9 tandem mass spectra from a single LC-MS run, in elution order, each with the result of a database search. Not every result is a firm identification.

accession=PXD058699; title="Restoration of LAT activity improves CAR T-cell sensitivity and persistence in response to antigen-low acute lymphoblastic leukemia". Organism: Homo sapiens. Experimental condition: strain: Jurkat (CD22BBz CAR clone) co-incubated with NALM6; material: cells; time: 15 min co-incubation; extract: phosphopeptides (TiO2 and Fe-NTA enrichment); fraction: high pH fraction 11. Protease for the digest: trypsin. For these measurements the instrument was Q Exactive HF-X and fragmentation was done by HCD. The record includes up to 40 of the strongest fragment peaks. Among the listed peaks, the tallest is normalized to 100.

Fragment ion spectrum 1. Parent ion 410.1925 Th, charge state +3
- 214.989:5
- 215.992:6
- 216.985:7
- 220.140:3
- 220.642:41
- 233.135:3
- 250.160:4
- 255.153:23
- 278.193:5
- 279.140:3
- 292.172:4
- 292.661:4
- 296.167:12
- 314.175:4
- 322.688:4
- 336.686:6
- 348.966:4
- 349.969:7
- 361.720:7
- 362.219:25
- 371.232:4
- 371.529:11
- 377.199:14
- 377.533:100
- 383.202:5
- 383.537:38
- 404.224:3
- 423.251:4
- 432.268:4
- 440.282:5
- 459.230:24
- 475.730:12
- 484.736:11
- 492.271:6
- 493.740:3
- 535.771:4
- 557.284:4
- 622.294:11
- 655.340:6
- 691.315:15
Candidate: R[Label:13C(6)]R[Label:13C(6)]DS[Phospho]YYDR[Label:13C(6)] (prob. 0.99)
Molecular formula: C29[13C]18H72N17O19P
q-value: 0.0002
Interpreted peaks:
220.642 → b3++
255.153 → b4-H3PO4++
279.140 → y2-NH3
296.167 → y2
336.686 → b5-H3PO4++
377.533 → p-H3PO4+++
423.251 → b3-NH3
440.282 → b3
459.230 → y3
475.730 → b7-H3PO4++
484.736 → y7-H3PO4++
622.294 → y4
691.315 → y5-H3PO4

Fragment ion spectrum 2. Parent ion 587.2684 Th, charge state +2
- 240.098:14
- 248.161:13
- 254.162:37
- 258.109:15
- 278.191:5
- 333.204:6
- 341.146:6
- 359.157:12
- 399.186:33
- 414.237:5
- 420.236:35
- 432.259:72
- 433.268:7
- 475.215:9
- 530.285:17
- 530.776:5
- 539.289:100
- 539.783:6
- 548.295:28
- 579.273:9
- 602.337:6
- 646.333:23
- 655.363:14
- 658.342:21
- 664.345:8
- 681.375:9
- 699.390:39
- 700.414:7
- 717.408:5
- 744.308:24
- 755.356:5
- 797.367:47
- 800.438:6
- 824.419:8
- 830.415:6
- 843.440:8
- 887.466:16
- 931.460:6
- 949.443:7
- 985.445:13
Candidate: STSTPTS[Phospho]PGPR[Label:13C(6)] (prob. 0.85) or STSTPT[Phospho]SPGPR[Label:13C(6)] (prob. 0.10)
Too few site-determining ions to place the modification firmly.
Molecular formula: C38[13C]6H75N14O21P
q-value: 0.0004
Interpreted peaks (best match):
258.109 → b3-H2O
278.191 → y2
359.157 → b4-H2O
399.186 → y7++
602.337 → y6-H3PO4
699.390 → y7-H3PO4
797.367 → y7
800.438 → y8-H3PO4
887.466 → y9-H3PO4
985.445 → y9

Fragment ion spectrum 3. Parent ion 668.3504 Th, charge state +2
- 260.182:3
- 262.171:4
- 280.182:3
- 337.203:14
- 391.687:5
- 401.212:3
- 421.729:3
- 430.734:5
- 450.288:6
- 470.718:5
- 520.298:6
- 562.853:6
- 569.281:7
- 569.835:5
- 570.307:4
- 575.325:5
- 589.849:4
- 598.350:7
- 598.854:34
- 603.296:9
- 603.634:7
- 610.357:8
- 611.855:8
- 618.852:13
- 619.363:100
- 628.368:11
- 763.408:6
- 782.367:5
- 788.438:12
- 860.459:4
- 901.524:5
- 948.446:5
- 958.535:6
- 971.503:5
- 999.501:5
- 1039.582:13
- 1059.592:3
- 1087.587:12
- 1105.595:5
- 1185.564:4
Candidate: VVTQR[Label:13C(6)]S[Phospho]EIGEK[Label:2H(4)] (prob. 0.65) or VVT[Phospho]QR[Label:13C(6)]SEIGEK[Label:2H(4)] (prob. 0.35)
Too few site-determining ions to place the modification firmly.
Interpreted peaks (best match):
262.171 → y2-H2O
280.182 → y2
337.203 → y3
450.288 → y4
520.298 → y9-H3PO4++
569.281 → y9++
569.835 → y10-H3PO4++
619.363 → p-H3PO4++
788.438 → b7-H3PO4
901.524 → b8-H3PO4
971.503 → a8
999.501 → b8
1039.582 → y9-H3PO4
1087.587 → b10-H3PO4
1185.564 → b10

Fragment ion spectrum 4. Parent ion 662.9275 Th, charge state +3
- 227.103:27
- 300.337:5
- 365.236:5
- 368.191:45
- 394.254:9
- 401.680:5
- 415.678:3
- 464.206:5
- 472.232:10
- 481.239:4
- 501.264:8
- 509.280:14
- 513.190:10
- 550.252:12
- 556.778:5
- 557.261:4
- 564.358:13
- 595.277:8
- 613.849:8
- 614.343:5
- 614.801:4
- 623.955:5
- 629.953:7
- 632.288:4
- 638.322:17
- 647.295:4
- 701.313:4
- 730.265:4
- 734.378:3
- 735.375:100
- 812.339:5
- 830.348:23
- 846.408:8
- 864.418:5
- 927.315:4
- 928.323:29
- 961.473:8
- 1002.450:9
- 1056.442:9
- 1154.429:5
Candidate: K[Label:2H(4)]AEDS[Phospho]DS[Phospho]EPEPEDNVR[Label:13C(6)] (prob. 0.90)
Molecular formula: C66[13C]6H111[2H]4N21O40P2
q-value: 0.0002
Interpreted peaks:
227.103 → int. EP
368.191 → y6++
394.254 → y3
472.232 → y8-H2O++
481.239 → y8++
509.280 → y4
513.190 → b9-H3PO4++
632.288 → b6-H3PO4
638.322 → y5
730.265 → b6
735.375 → y6
846.408 → y7-H2O
864.418 → y7
928.323 → b8-H3PO4
961.473 → y8
1154.429 → b10-H3PO4

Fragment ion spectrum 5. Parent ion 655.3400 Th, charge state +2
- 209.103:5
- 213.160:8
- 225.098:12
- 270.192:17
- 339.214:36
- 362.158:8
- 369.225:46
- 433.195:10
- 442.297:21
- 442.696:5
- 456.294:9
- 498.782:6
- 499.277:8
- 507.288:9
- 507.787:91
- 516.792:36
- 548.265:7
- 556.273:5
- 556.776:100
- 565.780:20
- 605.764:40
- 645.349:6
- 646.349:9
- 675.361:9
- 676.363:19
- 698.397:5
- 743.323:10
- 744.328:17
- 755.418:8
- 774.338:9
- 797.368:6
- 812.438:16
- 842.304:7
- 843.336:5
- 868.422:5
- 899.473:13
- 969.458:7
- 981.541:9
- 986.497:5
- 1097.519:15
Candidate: LVGATATSS[Phospho]PPPK[Label:2H(4)] (prob. 0.35) or LVGATAT[Phospho]SSPPPK[Label:2H(4)] (prob. 0.15) or LVGATATS[Phospho]SPPPK[Label:2H(4)] (prob. 0.15) or something else (prob. 0.35)
Too few site-determining ions to place the modification firmly.
Interpreted peaks (best match):
213.160 → b2
442.297 → y4
797.368 → y7
868.422 → y8
969.458 → y9
1097.519 → y11

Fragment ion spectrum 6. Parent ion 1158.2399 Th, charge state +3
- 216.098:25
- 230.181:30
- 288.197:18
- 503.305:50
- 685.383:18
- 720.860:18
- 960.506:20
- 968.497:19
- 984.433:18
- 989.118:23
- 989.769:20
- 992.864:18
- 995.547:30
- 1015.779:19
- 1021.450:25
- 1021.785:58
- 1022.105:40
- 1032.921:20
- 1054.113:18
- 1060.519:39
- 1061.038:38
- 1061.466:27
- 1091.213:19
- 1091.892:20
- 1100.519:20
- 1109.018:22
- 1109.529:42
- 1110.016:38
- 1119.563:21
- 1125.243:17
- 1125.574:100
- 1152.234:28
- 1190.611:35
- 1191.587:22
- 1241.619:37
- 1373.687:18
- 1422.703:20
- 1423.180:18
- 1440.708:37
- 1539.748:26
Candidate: SNPTPK[Label:2H(4)]PTVS[Phospho]PSSSSPNALVAQGSHSSTNSPVHK[Label:2H(4)] (prob. 0.40) or SNPTPK[Label:2H(4)]PT[Phospho]VSPSSSSPNALVAQGSHSSTNSPVHK[Label:2H(4)] (prob. 0.05) or something else (prob. 0.55)
Too few site-determining ions to place the modification firmly.
Interpreted peaks (best match):
288.197 → y2
685.383 → y6
720.860 → y14++
960.506 → y9
995.547 → b10-H3PO4
1091.213 → y32+++
1125.574 → p-H3PO4+++
1152.234 → p-H2O+++
1190.611 → y24++
1241.619 → y12
1373.687 → y28-H3PO4++
1440.708 → y14

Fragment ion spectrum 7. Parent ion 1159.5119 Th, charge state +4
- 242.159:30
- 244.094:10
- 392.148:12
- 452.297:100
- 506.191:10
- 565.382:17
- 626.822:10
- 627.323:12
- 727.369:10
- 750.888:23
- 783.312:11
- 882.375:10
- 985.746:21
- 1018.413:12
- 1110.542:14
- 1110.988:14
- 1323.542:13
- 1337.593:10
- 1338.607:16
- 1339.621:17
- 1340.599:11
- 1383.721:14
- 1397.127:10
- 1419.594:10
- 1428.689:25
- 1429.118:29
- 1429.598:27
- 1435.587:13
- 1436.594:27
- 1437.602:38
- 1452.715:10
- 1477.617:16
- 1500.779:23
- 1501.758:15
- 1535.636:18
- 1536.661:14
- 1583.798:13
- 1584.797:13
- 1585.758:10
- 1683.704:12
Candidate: AEPPK[Label:2H(4)]PEVVDSTESIPVS[Phospho]DEDS[Phospho]DAM[Oxidation]VDDPNDEDFVPFR[Label:13C(6)]PR[Label:13C(6)] (prob. 0.50) or something else (prob. 0.50)
Interpreted peaks:
750.888 → y12++
1383.721 → b13
1452.715 → b14-H2O
1477.617 → y25-H3PO4++
1500.779 → y12
1583.798 → b15
1584.797 → b15 13C

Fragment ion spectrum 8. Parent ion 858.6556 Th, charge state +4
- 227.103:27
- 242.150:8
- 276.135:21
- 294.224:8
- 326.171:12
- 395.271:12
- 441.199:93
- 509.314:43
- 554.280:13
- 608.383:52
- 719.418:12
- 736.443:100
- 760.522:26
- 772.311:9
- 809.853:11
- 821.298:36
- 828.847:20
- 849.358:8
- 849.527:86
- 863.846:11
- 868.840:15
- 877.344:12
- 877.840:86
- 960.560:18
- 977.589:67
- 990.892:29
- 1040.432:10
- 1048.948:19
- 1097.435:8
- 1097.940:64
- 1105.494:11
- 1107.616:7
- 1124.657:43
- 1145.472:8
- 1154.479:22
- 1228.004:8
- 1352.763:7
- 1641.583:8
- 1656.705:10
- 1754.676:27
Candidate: K[Label:2H(4)]TSDDGGDS[Phospho]PEHDTDIPEVDLFQLQVNTLR[Label:13C(6)] (prob. 0.80) or K[Label:2H(4)]TS[Phospho]DDGGDSPEHDTDIPEVDLFQLQVNTLR[Label:13C(6)] (prob. 0.10) or K[Label:2H(4)]T[Phospho]SDDGGDSPEHDTDIPEVDLFQLQVNTLR[Label:13C(6)] (prob. 0.05)
Too few site-determining ions to place the modification firmly.
Interpreted peaks (best match):
227.103 → int. PE
242.150 → int. QL
276.135 → b5++
294.224 → y2
326.171 → int. DIP
395.271 → y3
441.199 → int. PEVD
509.314 → y4
554.280 → int. PEVDL
608.383 → y5
719.418 → y6-NH3
736.443 → y6
772.311 → b15-H3PO4++
821.298 → b15++
828.847 → b16-H3PO4++
849.358 → b9-H3PO4
849.527 → y7
868.840 → b16-H2O++
877.840 → b16++
960.560 → y8-NH3
977.589 → y8
990.892 → b18++
1048.948 → b20-H3PO4++
1097.940 → b20++
1105.494 → b21-H3PO4++
1124.657 → y9
1145.472 → b21-H2O++
1154.479 → b21++
1228.004 → b22++
1352.763 → y11
1641.583 → b15
1656.705 → b16-H3PO4
1754.676 → b16

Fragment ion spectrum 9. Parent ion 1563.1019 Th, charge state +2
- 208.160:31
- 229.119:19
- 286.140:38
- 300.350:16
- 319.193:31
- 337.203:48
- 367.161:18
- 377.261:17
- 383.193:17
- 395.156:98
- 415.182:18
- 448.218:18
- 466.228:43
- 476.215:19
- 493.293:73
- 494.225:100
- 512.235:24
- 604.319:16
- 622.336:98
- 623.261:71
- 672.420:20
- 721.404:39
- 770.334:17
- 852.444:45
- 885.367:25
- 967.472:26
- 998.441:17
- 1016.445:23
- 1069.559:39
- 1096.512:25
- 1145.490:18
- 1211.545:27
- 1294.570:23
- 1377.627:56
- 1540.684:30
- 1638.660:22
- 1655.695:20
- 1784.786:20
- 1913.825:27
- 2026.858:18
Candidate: EPGEVEFDIEEDYT[Phospho]T[Phospho]DEDMVEGVEGK[Label:2H(4)] (prob. 0.65) or EPGEVEFDIEEDY[Phospho]TT[Phospho]DEDMVEGVEGK[Label:2H(4)] (prob. 0.20) or EPGEVEFDIEEDY[Phospho]T[Phospho]TDEDMVEGVEGK[Label:2H(4)] (prob. 0.10)
Too few site-determining ions to place the modification firmly.
Interpreted peaks (best match):
208.160 → y2
229.119 → int. EV
286.140 → int. GEV
319.193 → y3-H2O
337.203 → y3
383.193 → int. PGEV
395.156 → b4-H2O
415.182 → int. GEVE
493.293 → y5
494.225 → b5-H2O
512.235 → b5
604.319 → y6-H2O
622.336 → y6
721.404 → y7
770.334 → b7-H2O
852.444 → y8
885.367 → b8-H2O
967.472 → y9
998.441 → b9-H2O
1096.512 → y10
1211.545 → y11
1294.570 → y12-H3PO4
1638.660 → y14-H3PO4